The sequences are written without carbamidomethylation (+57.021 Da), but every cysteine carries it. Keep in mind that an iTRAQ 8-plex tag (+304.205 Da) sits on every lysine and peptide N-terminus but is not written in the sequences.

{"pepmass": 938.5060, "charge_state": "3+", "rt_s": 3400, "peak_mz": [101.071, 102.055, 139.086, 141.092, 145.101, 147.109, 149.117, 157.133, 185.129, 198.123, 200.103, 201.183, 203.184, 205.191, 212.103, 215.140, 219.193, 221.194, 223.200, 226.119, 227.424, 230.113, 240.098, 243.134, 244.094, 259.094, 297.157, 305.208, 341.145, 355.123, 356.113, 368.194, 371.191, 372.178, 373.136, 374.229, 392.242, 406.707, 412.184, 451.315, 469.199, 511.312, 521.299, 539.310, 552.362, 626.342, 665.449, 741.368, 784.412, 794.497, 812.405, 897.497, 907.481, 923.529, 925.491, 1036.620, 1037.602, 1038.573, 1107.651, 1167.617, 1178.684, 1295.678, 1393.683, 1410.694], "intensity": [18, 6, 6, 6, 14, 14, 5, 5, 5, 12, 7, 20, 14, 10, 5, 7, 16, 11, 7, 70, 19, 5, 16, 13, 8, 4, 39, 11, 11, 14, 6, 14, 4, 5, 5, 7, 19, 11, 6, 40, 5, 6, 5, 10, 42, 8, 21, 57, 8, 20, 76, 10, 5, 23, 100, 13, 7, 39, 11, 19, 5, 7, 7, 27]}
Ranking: {"SFSDALIEQDPQAALEELTK": "near certain, 99%"}
Modifications: only the fixed ones
Precursor error: +0.2 ppm
Bonds covered: 18 of 19
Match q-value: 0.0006
From protein: Protein SGT1 homolog (A0A8C2QYX9)
Order taken from the database: P11-Q12
Labelled peaks: b6 = 925.491, b5 = 812.405, int(PQ) = 226.119, b4 = 741.368, y2 = 552.362, y1 = 451.315, int(PQA) = 297.157, b7 = 1038.573, b10 = 1410.694, y5 = 923.529, y3 = 665.449, y4 = 794.497, b8 = 1167.617, b1 = 392.242, Q immonium = 101.071, int(PQAA) = 368.194, int(EQD-H2O) = 355.123, int(IE) = 243.134, y6 = 1036.620, int(PQ-CO) = 198.123, y7 = 1107.651, int(QDP) = 341.145, tag ion = 305.208, a6 = 897.497, b2 = 539.310, b3 = 626.342, a5 = 784.412, int(QD) = 244.094, int(LT) = 215.140, int(QA) = 200.103, b9 = 1295.678, b10-NH3 = 1393.683, E immonium = 102.055, a2 = 511.312, y8 = 1178.684, int(AL-CO) = 157.133, b2-H2O = 521.299, int(EQD) = 373.136, int(AL) = 185.129, int(QDPQ) = 469.199, b6-H2O = 907.481, int(IEQ) = 371.191

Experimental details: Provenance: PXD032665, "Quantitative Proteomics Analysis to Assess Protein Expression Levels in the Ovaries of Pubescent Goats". Sample from Capra hircus. Conditions of this sample: strain: Anhui white goat; material: ovary; itraq mix: prepubertal and pubertal ovaries. Digestion: trypsin. Which instrument? Q Exactive HF.